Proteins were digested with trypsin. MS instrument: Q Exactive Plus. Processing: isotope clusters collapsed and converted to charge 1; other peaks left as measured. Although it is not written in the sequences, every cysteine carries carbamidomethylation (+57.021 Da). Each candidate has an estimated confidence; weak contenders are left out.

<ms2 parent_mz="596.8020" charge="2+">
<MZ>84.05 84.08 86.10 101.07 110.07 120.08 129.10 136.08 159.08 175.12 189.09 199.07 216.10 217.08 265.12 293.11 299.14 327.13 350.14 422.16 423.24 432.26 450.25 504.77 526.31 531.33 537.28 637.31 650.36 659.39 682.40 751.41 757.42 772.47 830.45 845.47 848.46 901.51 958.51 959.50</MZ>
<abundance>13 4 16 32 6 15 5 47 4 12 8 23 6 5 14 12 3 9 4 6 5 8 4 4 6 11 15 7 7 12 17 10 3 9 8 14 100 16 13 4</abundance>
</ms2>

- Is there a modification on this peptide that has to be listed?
  No.

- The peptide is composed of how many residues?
  10 residues in total.

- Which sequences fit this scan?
  DTQPTLSFQR (confidence 99%)

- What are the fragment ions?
  84.05: immonium Q-NH3, 86.10: immonium L/I, 101.07: immonium Q, 120.08: immonium F, 175.12: y(1), 189.09: a(2), 199.07: b(2)-H2O, 217.08: b(2), 327.13: b(3)-H2O, 450.25: y(3), 537.28: y(4), 650.36: y(5), 751.41: y(6), 830.45: y(7)-H2O, 848.46: y(7), 958.51: y(8)-H2O, 959.50: y(8)-NH3

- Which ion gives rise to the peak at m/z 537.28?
  mz=537.28; ion=y(4); description=the last 4 residues (SFQR), charge 1+